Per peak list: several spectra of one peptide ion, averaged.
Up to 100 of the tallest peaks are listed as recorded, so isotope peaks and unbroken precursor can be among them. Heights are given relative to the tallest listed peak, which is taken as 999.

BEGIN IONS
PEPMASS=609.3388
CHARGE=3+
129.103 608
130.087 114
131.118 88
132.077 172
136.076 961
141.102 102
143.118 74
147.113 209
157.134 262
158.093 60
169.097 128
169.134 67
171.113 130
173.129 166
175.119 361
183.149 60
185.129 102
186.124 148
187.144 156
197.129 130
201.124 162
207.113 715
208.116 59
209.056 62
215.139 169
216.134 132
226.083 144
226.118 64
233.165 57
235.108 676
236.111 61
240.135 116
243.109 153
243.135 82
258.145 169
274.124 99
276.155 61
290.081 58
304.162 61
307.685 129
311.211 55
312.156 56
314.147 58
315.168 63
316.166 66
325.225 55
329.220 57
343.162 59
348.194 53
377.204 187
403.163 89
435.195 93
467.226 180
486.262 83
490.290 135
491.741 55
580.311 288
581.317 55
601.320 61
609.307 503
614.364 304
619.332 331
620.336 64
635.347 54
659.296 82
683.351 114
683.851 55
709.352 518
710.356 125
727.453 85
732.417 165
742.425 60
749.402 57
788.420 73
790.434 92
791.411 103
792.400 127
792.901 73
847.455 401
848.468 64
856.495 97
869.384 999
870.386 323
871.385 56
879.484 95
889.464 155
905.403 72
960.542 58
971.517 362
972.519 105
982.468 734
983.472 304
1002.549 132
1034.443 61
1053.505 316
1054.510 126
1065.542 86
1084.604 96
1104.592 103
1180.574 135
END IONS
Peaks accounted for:
175.119  y1 +R
614.364  y5
307.685  y5^2
727.453  y6 +L
856.495  y7 +E
971.517  y8 +N(deam)
486.262  y8^2
1084.604  y9 +L
635.347  y11^2 +NA
749.402  y13^2 +DL
216.134  b2 +SK
329.220  b3 +L
158.093  y1-NH3
311.211  b3-H2O
972.519  y8 13C
Match: SKLDLNALN(deam)ELPKVDR
Confidence: 90%
Not ruled out: -
Modifications: deamidation on N9 | Calculated monoisotopic mass: 1824.9945 Da | Residues the ladder does not order: S1-K2, D4-L5, N6-A7, P12-D15

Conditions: Sample from Escherichia coli. Fragmentation by HCD.